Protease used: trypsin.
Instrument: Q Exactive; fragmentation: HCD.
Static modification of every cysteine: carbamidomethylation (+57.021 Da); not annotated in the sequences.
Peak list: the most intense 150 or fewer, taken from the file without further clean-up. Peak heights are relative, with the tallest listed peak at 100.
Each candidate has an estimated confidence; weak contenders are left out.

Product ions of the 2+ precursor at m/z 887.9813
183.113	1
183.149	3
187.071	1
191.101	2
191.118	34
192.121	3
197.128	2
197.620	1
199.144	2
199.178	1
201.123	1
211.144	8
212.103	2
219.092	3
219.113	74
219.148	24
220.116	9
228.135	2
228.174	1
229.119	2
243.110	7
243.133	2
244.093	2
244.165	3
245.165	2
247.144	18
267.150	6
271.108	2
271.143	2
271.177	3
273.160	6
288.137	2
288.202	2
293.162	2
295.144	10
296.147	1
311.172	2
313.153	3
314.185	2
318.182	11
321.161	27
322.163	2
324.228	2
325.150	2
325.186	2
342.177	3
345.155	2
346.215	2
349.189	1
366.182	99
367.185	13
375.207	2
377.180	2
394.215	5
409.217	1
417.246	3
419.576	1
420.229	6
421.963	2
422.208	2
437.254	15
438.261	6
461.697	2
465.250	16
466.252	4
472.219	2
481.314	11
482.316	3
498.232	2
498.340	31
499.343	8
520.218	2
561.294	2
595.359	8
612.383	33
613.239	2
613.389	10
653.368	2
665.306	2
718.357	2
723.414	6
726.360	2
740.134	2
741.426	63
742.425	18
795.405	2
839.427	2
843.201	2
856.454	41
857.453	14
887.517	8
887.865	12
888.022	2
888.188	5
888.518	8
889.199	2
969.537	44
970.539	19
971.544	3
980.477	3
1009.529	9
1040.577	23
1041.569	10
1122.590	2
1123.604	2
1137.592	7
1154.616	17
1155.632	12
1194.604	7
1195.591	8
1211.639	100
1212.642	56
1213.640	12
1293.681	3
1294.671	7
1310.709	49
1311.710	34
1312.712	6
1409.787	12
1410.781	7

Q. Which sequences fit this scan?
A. AFFVVGNALDENPLIR (almost certain, 99%)

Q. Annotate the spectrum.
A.
183.149 internal-PL-CO
191.118 a2
192.121 a2 isotope
199.144 internal-VV
201.123 internal-LD-CO
211.144 internal-PL
212.103 internal-NP
219.113 b2
219.148 internal-FV-CO
220.116 b2 isotope
229.119 internal-LD
243.110 internal-GNA
244.093 internal-EN
247.144 internal-FV
267.150 internal-FF-CO
271.177 y2-NH3
288.202 y2
295.144 internal-FF
296.147 internal-FF isotope
324.228 internal-PLI
325.186 internal-NPL
342.177 internal-VGNA
346.215 internal-FVV
366.182 b3
367.185 b3 isotope
394.215 internal-FFV
437.254 a4
438.261 a4 isotope
465.250 b4
466.252 b4 isotope
481.314 y4-NH3
482.316 y4-NH3 isotope
498.340 y4
499.343 y4 isotope
595.359 y5-NH3
612.383 y5
613.389 y5 isotope
718.357 b7-NH3
723.414 y6-H2O
741.426 y6
742.425 y6 isotope
839.427 y7-NH3
856.454 y7
857.453 y7 isotope
969.537 y8
970.539 y8 isotope
971.544 y8 2nd isotope
1040.577 y9
1137.592 y10-NH3
1154.616 y10
1194.604 y11-NH3
1211.639 y11
1212.642 y11 isotope
1213.640 y11 2nd isotope
1293.681 y12-NH3
1310.709 y12
1311.710 y12 isotope
1312.712 y12 2nd isotope
1409.787 y13
1410.781 y13 isotope

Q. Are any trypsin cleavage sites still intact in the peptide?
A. No.